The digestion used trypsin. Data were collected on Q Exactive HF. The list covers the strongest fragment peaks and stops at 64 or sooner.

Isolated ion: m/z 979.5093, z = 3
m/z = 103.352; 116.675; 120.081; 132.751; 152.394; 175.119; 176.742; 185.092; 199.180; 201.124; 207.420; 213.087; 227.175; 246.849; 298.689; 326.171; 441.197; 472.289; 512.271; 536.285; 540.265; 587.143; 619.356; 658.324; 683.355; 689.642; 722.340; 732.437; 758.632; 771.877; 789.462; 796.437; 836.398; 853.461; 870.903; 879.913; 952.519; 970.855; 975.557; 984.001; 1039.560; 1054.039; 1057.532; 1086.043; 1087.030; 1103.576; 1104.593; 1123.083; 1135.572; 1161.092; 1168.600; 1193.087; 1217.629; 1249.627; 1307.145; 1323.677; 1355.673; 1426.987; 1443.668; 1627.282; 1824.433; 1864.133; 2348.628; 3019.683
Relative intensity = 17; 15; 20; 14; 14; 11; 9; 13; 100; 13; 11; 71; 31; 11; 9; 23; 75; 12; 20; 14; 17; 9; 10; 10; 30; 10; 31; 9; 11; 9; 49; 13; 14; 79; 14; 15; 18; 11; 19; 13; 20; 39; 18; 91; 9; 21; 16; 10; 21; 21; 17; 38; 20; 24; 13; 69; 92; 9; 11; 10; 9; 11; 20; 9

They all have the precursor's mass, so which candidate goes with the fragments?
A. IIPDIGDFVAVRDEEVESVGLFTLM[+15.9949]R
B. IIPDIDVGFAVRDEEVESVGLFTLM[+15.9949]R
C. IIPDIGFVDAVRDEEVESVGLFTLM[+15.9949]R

B fits best.

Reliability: almost certain, 99%
Peaks accounted for: y1 +R 175.12; y4 +TLM[+15.9949] 536.29; y5 +F 683.36; y6 +L 796.44; y7 +G 853.46; y9 +SV 1039.56; y10 +E 1168.60; y17 2+ 984.00; y18 2+ +F 1057.53; y19 2+ +G 1086.04; y20 2+ +V 1135.57; y21 2+ +D 1193.09; y22 2+ +I 1249.63; y23 2+ +D 1307.15; y24 2+ +P 1355.67; b2 +II 227.18; y4-CH4SO 472.29; y5-CH4SO 619.36; y6-CH4SO 732.44; y7-CH4SO 789.46; y9-CH4SO 975.56; y19-CH4SO 2+ 1054.04; y20-CH4SO 2+ 1103.58; y21-CH4SO 2+ 1161.09; y22-CH4SO 2+ 1217.63; y24-CH4SO 2+ 1323.68; a2 199.18; int PD-CO 185.09; int PD 213.09; int IPD 326.17; int PDID 441.20; int PDIDV 540.27; imm(F) 120.08